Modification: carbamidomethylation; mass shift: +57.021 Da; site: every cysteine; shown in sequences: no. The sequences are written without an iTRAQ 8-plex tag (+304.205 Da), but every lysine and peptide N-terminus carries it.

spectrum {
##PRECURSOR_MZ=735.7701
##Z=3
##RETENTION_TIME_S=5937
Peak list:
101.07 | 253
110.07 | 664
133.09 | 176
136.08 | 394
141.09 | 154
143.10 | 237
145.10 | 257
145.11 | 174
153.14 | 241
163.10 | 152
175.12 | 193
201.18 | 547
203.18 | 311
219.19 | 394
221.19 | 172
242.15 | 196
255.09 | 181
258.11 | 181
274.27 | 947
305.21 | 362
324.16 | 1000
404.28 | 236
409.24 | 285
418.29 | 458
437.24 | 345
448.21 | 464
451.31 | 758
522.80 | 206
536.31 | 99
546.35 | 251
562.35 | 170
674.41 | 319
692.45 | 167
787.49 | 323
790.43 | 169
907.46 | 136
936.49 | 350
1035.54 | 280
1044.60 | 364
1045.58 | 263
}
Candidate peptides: {"IQQLQEILQDLQK": "very high"}
Chemical formula: C84[13C]14H169N25[15N]2O29; Monoisotopic mass: 2204.2990 Da; Intensity explained: 27%; Bond coverage: 7 of 12; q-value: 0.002
Labelled peaks:
m/z 101.07: immonium Q
m/z 305.21: whole tag
m/z 418.29: b1
m/z 451.31: y1
m/z 546.35: b2
m/z 562.35: y2-NH3
m/z 674.41: b3
m/z 692.45: y3
m/z 787.49: b4
m/z 1044.60: b6

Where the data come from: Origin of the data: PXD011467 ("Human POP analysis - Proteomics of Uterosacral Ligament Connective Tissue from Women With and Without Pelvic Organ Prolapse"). This sample is of Homo sapiens origin. The sample: material: uterosacral ligament connective tissue. The sample was digested using trypsin. The instrument in this experiment was Q Exactive.